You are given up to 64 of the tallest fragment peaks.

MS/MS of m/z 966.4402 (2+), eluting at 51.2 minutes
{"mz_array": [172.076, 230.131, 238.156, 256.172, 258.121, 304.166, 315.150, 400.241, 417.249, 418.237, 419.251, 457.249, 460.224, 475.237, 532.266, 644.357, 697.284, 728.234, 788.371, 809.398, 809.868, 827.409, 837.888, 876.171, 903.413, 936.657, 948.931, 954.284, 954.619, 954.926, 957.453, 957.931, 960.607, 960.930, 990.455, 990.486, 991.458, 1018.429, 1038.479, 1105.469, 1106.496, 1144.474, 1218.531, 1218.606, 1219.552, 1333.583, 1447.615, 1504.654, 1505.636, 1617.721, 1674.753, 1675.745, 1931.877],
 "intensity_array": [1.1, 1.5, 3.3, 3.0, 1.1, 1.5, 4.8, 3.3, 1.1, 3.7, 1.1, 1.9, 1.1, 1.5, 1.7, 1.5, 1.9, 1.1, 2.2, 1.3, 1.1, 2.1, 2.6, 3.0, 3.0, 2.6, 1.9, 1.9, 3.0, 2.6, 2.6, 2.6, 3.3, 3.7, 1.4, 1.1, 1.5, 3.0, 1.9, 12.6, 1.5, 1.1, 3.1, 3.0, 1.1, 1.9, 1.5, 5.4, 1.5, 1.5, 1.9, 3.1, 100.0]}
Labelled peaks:
y2+ +Q[+0.9840]R 304.166
y3+ +I 417.249
y4+ +D 532.266
y7+ +DQQ 903.413
y8+ +D 1018.429
y9+ +S 1105.469
y11+ +DI 1333.583
y12+ +N 1447.615
y13+ +G 1504.654
y14+ +L 1617.721
y15+ +G 1674.753
y15++ 837.888
b2+ +WA 258.121
b3+ +G 315.150
b8+ 827.409
b11+ +SDD 1144.474
b7-NH3+ 697.284
b8-H2O+ 809.398
a2+ 230.131
precursor-H2O++ 957.453
precursor-NH3++ 957.931
precursor+ 1931.877
y15+ isotope 1675.745
Putative peptide: WAGLGNDISDDQQDIQ[+0.9840]R (confidence 98%)
Modified residues: deamidation on Q16; Monoisotopic mass: 1930.8657 Da; Mass error: +0.1 ppm; Matched intensity: 71%; Backbone bonds with an ion: 12 of 16; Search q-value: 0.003; Stretches of unproven order: W1-A2, D7-I8, Q16-R17

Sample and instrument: Recorded for this sample: organism: Physcomitrella patens. The sample was digested using trypsin. What were the spectra measured on? TripleTOF 5600.